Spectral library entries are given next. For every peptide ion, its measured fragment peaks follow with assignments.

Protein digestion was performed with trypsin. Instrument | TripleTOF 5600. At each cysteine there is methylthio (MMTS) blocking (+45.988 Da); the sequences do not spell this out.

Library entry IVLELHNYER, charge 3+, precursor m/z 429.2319
110.072 (4.1) H immonium
133.086 (8.3)
147.111 (2.3)
173.126 (3.4)
175.122 (2.5) y1+
177.111 (4.0)
183.107 (2.6)
185.163 (21.7) a2+
199.152 (3.4)
201.125 (3.9)
213.160 (9.9) b2+
215.141 (6.4)
223.117 (3.4)
227.133 (2.9)
235.123 (2.7)
243.137 (5.7)
251.149 (3.8) LH internal
279.172 (2.9)
293.150 (2.4)
304.156 (3.0) y2+
305.153 (3.5)
315.152 (3.4)
317.187 (5.0)
333.183 (4.8)
335.183 (7.3)
341.023 (4.3)
342.202 (3.5) VLE internal
351.169 (5.3)
353.177 (6.6)
357.199 (4.2)
365.143 (3.1)
368.194 (3.3)
369.163 (7.3)
375.178 (4.4)
383.137 (2.9)
385.185 (3.7)
393.110 (4.2)
393.185 (5.8)
411.204 (19.8)
435.256 (3.7)
467.223 (8.2) y3+
493.264 (3.5)
496.299 (3.9)
535.282 (3.9)
548.362 (5.3)
564.273 (3.8)
581.268 (19.5) y4+
632.355 (6.4)
718.323 (8.9)
718.330 (23.0) y5+
760.401 (2.4)
831.413 (18.4) y6+
831.419 (9.2)
839.398 (5.9)
858.473 (5.6)
863.510 (3.0)
899.418 (2.6)
942.447 (6.8) y7-H2O+
960.468 (18.2) y7+
1055.556 (3.6)
1073.541 (100.0) y8+
1086.578 (2.3)
1172.626 (23.3) y9+
1267.650 (3.9)
Certainty: 0.99

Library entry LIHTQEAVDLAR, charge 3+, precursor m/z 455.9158
120.085 (6.9)
136.079 (6.3)
143.108 (5.3)
175.116 (13.0) y1+
185.156 (5.8)
199.136 (5.8)
201.123 (7.1)
229.127 (8.4) y2-NH3+
240.123 (5.3)
246.154 (10.2) y2+
247.134 (5.8)
256.148 (5.4)
286.134 (5.8)
287.172 (6.6) y5++
288.202 (30.8)
297.140 (5.9)
306.177 (6.9)
325.187 (9.1)
335.174 (6.3)
357.176 (6.9)
359.242 (34.5) y3+
364.224 (12.2)
368.177 (6.8)
382.177 (6.3)
394.210 (6.3)
396.171 (8.0)
403.217 (6.3)
422.193 (6.3)
428.202 (8.1)
438.250 (30.5)
451.238 (7.9) y8++
460.258 (18.0)
474.267 (100.0) y4+
489.256 (7.1)
518.246 (5.4)
529.253 (6.9)
543.294 (5.2)
559.328 (23.3)
573.334 (57.3) y5+
575.341 (9.0) b5-H2O+
593.347 (17.2) b5+
609.307 (7.5)
632.333 (6.6)
636.323 (9.9)
644.380 (21.8) y6+
662.379 (6.4)
669.362 (10.6)
670.354 (16.5)
680.337 (13.2)
687.381 (45.3)
704.367 (6.4) b6-H2O+
705.347 (7.0) b6-NH3+
722.389 (39.3) b6+
758.387 (7.3)
775.409 (11.0) b7-H2O+
786.444 (14.7)
793.409 (15.8)
793.418 (52.1) b7+
798.419 (5.4)
839.370 (7.4)
893.508 (12.0)
911.208 (17.1)
1103.577 (10.4) b10-NH3+
1266.639 (5.5)
Certainty: 0.99